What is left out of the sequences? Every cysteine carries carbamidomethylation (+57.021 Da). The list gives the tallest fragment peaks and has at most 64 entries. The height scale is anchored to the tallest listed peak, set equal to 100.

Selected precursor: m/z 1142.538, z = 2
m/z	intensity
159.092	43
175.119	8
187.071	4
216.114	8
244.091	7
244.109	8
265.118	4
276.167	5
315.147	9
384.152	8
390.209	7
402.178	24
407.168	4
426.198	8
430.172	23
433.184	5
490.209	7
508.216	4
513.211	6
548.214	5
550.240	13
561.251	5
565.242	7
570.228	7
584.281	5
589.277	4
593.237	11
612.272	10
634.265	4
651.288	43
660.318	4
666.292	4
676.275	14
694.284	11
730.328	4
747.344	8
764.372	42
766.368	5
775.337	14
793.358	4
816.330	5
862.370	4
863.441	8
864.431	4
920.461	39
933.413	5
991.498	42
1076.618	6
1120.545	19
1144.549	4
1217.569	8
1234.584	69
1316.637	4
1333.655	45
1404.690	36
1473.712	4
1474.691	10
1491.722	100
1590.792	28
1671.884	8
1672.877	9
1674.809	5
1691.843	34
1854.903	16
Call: DAGWYTVSAVNEAGVITCNTR
How sure: 99%
Chemical formula: C97H150N28O34S
Calculated monoisotopic mass: 2283.0590 Da
Share of listed intensity explained: 87%
Backbone bonds with an ion: 19 of 20
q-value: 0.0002
Measured neutral mass: 2283.061 Da
Order taken from the database: D1-A2
Peak labels:
175.12  y1
276.17  y2
390.21  y3
550.24  y4
651.29  y5
764.37  y6
863.44  y7
920.46  y8
991.50  y9
1120.55  y10
1234.58  y11
1333.66  y12
1404.69  y13
1491.72  y14
1590.79  y15
1691.84  y16
1854.90  y17
187.07  b2
244.09  b3
430.17  b4
593.24  b5
694.28  b6
793.36  b7
634.27  y5-NH3
747.34  y6-NH3
1217.57  y11-NH3
1316.64  y12-NH3
1473.71  y14-H2O
1474.69  y14-NH3
1674.81  y16-NH3
676.28  b6-H2O
775.34  b7-H2O
862.37  b8-H2O
933.41  b9-H2O
402.18  a4
565.24  a5
666.29  a6
216.11  int GW-CO
244.11  int GW
265.12  int YT
315.15  int AGW
508.22  int GWYT
159.09  imm W

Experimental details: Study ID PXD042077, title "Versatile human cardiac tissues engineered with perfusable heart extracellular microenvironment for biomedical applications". Species sampled: Sus scrofa domesticus. The sample: material: decellularized heart extracellular matrix hydrogel. The digestion used trypsin. For these measurements the instrument was Q Exactive HF and fragmentation was done by HCD.